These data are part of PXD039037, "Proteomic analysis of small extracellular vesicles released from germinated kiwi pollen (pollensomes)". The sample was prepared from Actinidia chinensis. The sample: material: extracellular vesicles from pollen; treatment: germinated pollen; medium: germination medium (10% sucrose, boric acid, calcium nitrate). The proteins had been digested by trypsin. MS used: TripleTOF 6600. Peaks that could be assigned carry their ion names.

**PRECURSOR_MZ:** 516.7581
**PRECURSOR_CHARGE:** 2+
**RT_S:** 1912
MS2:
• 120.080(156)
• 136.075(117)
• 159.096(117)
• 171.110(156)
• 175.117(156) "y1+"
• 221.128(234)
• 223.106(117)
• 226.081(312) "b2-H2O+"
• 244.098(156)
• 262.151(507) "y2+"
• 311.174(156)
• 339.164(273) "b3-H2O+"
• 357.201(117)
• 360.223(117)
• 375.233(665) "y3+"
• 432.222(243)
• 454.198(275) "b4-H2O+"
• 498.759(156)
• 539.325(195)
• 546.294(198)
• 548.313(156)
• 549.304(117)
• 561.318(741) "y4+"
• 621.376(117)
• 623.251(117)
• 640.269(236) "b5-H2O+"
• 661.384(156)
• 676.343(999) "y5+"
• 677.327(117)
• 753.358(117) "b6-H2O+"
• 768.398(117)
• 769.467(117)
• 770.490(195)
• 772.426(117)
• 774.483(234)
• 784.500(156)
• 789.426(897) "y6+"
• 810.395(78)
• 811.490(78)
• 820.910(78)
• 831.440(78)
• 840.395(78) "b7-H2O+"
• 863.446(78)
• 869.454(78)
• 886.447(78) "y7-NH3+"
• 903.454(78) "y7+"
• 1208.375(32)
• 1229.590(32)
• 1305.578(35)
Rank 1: ENLDWLSR (99%)
PTMs: none; Formula: C45H69N13O15; Calculated mass: 1031.5036 Da; Backbone bonds with an ion: 7 of 7; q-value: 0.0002; Residues the ladder does not order: none